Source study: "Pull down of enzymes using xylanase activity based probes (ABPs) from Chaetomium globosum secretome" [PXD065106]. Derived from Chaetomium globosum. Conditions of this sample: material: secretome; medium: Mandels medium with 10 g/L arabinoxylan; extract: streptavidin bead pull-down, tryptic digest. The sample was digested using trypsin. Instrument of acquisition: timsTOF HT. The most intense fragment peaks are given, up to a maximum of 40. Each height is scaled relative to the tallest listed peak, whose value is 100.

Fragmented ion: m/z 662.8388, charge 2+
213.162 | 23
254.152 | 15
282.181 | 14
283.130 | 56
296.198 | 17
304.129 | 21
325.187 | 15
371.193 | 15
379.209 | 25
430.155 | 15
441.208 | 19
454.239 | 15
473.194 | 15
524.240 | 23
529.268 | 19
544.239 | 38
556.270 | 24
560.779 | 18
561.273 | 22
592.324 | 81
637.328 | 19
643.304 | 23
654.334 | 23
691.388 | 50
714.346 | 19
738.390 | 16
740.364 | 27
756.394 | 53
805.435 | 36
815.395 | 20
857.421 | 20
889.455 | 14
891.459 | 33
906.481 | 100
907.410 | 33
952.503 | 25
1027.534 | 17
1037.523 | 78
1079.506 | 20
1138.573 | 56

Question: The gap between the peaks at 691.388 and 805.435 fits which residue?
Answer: The peaks are 114.047 apart, matching asparagine (N) with residue mass 114.043.

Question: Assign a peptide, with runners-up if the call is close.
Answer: SVTMTNVNVGFR - firm

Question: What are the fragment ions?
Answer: y(3) (379.209), y(10)-H2O^2 (560.779), y(10)-NH3^2 (561.273), y(5) (592.324), precursor-NH3^2 (654.334), y(6) (691.388), y(7) (805.435), y(8)-NH3 (889.455), y(8) (906.481), y(9) (1037.523), y(10) (1138.573)

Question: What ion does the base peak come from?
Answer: That's y(8) at m/z 906.481, in other words the last 8 residues (TNVNVGFR), charge 1+.

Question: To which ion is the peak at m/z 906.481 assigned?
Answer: The annotation at m/z 906.481 is y(8), which stands for the last 8 residues (TNVNVGFR), charge 1+.